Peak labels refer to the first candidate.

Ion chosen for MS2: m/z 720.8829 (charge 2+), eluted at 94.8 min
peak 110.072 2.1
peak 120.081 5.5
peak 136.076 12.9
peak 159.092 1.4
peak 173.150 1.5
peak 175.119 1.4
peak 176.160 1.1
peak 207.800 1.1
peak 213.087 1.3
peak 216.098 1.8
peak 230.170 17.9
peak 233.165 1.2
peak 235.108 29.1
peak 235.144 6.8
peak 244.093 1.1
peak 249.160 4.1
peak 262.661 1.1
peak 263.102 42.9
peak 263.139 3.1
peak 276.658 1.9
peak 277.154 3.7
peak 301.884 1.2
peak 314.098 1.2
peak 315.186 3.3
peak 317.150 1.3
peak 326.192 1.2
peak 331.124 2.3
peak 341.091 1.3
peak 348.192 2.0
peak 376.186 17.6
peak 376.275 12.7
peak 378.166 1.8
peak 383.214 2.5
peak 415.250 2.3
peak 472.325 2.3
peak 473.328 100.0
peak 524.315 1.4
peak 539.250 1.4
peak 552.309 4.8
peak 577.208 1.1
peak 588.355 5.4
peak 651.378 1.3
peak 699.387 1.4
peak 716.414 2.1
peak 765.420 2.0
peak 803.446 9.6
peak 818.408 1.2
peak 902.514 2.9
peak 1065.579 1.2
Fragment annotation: y1 at 376.275 | y2 at 473.328 | y3 at 588.355 | y4 at 716.414 | y5 at 803.446 | y6 at 902.514 | y7 at 1065.579 | b2 at 263.102 | b3 at 376.186 | b4 at 539.250 | y4-NH3 at 699.387 | a2 at 235.108 | a3 at 348.192 | internal DP at 213.087 | internal SQ at 216.098 | internal YV-CO at 235.144 | internal QD at 244.093 | internal IY-CO at 249.160 | internal YV at 263.139 | internal IY at 277.154 | internal SQD at 331.124 | F immonium at 120.081 | Y immonium at 136.076 | tag ion at 230.170
Leading candidate: DFIYVSQDPK(tmt), probability 0.99
Mass error: +0.9 ppm; Matched intensity: 87%; Backbone bonds with an ion: 8 of 9; Protein: Trifunctional enzyme subunit beta, mitochondrial (Hadhb, Q99JY0); Measured neutral mass: 1439.751 Da

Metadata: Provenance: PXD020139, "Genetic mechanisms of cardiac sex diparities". The sample originates from Mus musculus. Sample conditions: material: heart; mixed conditions: sexes and strains or genotypes in one TMT set; fraction: 3. Proteins were proteolysed with trypsin. The instrument was Q Exactive HF, and the fragmentation method was HCD.